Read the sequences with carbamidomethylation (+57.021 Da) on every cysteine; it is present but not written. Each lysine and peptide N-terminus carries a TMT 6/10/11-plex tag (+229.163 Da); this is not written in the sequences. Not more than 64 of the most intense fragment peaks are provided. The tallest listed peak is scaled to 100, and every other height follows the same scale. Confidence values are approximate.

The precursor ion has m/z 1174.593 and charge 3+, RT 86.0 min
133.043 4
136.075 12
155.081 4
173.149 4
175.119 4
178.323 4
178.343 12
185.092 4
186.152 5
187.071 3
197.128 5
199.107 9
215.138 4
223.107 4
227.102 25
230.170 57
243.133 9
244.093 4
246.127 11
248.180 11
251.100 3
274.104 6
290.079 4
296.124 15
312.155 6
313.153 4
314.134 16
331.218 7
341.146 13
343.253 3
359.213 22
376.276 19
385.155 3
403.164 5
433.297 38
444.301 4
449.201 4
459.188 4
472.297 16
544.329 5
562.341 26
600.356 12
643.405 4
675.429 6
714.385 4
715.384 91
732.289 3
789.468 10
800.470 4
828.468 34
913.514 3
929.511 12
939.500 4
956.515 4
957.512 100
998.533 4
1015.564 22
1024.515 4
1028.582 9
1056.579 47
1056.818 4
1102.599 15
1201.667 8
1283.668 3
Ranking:
- ELQDIEVPESYSGELECIVSPENIEGK	99%
Modifications: only the fixed ones; Elemental formula: C147[13C]8H247N33[15N]2O55S; Explained intensity: 86%; Backbone bonds with an ion: 15 of 26; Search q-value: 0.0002; Source protein: Titin (TTN, Q8WZ42); Observed mass: 3520.757 Da; Order taken from the database: P8-I18, P21-E22
Identified fragments: 133.043 = immonium C(cam) | 136.075 = immonium Y | 185.092 = int(SP) | 187.071 = int(GE) | 197.128 = int(VP) | 199.107 = int(PE-CO) | 215.138 = int(IE-CO) | 227.102 = int(PE) | 230.170 = cleaved tag | 243.133 = int(IE) | 244.093 = int(QD) | 274.104 = int(SGE) | 290.079 = int(EC) | 296.124 = int(PES-H2O) | 314.134 = int(PES) | 331.218 = a1 | 341.146 = int(PEN) | 359.213 = b1 | 376.276 = y1 | 385.155 = int(LEC-H2O) | 403.164 = int(LEC) | 433.297 = y2 | 444.301 = a2 | 472.297 = b2 | 544.329 = y3-H2O | 562.341 = y3 | 600.356 = b3 | 675.429 = y4 | 715.384 = b4 | 789.468 = y5 | 800.470 = a5 | 828.468 = b5 | 929.511 = a6 | 939.500 = b6-H2O | 957.512 = b6 | 998.533 = y7-NH3 | 1015.564 = y7 | 1028.582 = a7 | 1056.579 = b7 | 1102.599 = y8 | 1201.667 = y9

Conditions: The material is from Homo sapiens. The sample: material: lower extremity artery. Proteins were digested with trypsin. The mass spectrometer used was TripleTOF 5600, with HCD as the fragmentation method.